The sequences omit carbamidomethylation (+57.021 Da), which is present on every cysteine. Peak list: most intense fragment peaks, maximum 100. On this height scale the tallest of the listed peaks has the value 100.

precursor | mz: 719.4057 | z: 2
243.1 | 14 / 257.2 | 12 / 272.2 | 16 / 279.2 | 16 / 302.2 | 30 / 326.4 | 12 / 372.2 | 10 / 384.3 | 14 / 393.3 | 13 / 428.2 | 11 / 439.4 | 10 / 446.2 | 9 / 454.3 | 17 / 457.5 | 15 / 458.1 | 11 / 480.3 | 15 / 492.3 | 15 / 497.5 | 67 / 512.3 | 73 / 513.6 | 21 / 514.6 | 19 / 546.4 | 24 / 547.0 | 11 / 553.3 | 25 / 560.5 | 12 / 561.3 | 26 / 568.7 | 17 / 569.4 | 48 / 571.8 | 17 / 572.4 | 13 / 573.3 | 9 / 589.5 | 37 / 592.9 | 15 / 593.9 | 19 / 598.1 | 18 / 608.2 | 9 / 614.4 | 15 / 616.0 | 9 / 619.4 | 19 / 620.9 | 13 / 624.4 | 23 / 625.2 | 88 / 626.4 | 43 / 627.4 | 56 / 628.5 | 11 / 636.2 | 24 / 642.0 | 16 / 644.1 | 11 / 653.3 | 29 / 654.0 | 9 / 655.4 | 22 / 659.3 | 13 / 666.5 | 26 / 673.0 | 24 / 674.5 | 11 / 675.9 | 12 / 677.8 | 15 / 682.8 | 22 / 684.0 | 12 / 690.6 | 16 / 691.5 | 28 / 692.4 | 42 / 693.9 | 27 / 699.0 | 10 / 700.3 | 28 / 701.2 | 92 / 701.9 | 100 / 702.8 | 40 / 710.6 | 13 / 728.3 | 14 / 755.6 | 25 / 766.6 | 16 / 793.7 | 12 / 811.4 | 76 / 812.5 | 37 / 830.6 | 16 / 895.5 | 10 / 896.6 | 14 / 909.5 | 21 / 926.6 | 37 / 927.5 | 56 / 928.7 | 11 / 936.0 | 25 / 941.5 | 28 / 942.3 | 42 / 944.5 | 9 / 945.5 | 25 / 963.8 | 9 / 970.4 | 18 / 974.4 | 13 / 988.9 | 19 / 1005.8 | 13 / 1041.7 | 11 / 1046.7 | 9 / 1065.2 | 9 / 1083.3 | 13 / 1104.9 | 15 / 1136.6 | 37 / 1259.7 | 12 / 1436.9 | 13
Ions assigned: {"302.2": "y(3)", "512.3": "y(5)", "627.4": "y(6)", "755.6": "y(7)", "812.5": "y(8)", "941.5": "y(9)", "384.3": "b(3)", "497.5": "b(4)", "811.4": "b(7)", "926.6": "b(8)", "1136.6": "b(10)", "480.3": "b(4)-NH3", "710.6": "p-H2O²⁺", "628.5": "y(6) iso1"}
Rank 1: NLRLEGQDPLLGL
Certainty: secure
Modified residues: none; Elemental formula: C63H108N18O20; Error: -1.3 ppm; Protein match: PDZ domain-containing protein 8 (Pdzd8, B9EJ80); Organism: Mus musculus; Observed mass: 1436.797 Da; Peptide ends: one end was not made by the enzyme

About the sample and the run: Taxon: Mus musculus. Recorded for this sample: strain: Neuro2A; material: anti-FLAG immunoprecipitate from whole cell extract; extract: anti-FLAG affinity purification, SDS-PAGE. Peptides were produced with trypsin as the protease. Spectra from LTQ Orbitrap. Fragment m/z values are accurate only to about 0.5.